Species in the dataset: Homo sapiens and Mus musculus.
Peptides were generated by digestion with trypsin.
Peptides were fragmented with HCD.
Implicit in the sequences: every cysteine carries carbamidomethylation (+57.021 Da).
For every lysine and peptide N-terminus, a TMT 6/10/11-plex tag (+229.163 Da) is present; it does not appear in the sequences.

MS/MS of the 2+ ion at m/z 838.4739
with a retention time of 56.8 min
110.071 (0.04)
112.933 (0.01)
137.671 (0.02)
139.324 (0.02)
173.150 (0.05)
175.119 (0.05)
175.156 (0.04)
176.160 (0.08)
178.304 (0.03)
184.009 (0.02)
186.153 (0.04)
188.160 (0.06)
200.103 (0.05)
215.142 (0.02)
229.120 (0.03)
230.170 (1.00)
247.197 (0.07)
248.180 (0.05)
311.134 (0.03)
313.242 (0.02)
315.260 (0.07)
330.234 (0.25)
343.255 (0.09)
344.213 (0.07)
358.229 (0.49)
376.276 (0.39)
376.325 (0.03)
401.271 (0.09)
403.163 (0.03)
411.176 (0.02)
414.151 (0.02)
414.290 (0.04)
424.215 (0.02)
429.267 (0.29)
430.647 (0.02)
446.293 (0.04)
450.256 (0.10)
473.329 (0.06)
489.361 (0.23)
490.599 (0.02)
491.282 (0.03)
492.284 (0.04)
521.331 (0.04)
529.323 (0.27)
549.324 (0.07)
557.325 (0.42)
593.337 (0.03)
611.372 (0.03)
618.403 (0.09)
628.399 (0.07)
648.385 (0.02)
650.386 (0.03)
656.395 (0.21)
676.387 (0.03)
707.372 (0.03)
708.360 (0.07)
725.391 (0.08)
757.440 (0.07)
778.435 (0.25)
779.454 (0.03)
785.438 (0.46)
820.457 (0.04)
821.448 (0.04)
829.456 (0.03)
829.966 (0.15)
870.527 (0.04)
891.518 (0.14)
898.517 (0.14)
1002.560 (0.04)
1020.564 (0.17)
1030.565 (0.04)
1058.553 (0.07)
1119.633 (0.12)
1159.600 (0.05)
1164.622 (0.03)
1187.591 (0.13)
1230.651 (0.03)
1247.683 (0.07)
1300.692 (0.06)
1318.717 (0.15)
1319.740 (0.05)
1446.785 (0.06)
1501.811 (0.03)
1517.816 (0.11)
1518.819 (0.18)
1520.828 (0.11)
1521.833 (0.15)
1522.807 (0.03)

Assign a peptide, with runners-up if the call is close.
* QAQVEICELK (prob. 0.99)

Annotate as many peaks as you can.
| m/z | ion |
|---|---|
| 200.103 | internal AQ |
| 229.120 | internal VE |
| 230.170 | intact tag |
| 330.234 | a1 |
| 358.229 | b1 |
| 376.276 | y1 |
| 401.271 | a2 |
| 403.163 | internal EIC |
| 429.267 | b2 |
| 489.361 | y2 |
| 557.325 | b3 |
| 618.403 | y3 |
| 628.399 | a4 |
| 656.395 | b4 |
| 757.440 | a5 |
| 778.435 | y4 |
| 785.438 | b5 |
| 829.966 | p-17^2 |
| 870.527 | a6 |
| 891.518 | y5 |
| 898.517 | b6 |
| 1002.560 | y6-18 |
| 1020.564 | y6 |
| 1058.553 | b7 |
| 1119.633 | y7 |
| 1159.600 | a8 |
| 1187.591 | b8 |
| 1230.651 | y8-17 |
| 1247.683 | y8 |
| 1318.717 | y9 |

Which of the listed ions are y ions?
y1, y2, y3, y4, y5, y6, y7, y8 and y9.